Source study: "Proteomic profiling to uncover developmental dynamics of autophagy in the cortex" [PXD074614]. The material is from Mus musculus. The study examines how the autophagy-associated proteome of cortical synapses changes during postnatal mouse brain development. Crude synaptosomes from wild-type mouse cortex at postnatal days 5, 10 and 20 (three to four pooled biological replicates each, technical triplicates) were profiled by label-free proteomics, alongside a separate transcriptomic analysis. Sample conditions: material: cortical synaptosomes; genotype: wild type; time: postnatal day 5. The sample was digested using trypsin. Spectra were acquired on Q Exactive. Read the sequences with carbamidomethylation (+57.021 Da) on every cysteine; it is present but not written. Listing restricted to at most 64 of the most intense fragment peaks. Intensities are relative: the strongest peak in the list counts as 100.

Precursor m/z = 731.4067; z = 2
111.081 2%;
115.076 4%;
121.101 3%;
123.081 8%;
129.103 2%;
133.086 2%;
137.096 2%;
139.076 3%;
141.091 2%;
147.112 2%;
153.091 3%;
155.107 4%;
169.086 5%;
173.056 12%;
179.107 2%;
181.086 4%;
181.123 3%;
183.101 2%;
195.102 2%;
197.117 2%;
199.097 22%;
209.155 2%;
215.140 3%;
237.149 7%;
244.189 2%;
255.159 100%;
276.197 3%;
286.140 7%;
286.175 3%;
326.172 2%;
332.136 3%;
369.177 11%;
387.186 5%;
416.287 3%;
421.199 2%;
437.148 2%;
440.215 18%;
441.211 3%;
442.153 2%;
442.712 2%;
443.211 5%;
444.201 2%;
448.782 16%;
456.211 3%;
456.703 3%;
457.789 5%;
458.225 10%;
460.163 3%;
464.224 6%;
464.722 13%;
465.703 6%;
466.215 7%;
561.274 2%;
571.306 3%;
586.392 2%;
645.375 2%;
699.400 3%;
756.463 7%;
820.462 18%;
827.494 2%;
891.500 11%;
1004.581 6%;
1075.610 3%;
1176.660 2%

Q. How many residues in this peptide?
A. The peptide has 13 residues.

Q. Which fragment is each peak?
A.
129.103 → y1-18
147.112 → y1
173.056 → b1
286.140 → b2
286.175 → internal-ITA
369.177 → b3-18
387.186 → b3
440.215 → b4-18
458.225 → b4
571.306 → b5
645.375 → y12^2
699.400 → precursor-64^2
756.463 → y7-64
820.462 → y7
827.494 → y8-64
891.500 → y8
1004.581 → y9
1075.610 → y10
1176.660 → y11

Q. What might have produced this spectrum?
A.
1) (carb)-EITALAPSTM(ox)KIK	probable, 90%

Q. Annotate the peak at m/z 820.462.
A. It is y7 at m/z 820.462: the last 7 residues (PSTMKIK), charge 1+.

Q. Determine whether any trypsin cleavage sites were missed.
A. Missed sites: 1, after K11.

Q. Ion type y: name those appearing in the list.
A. y1, y7, y8, y9, y10, y11 and y12.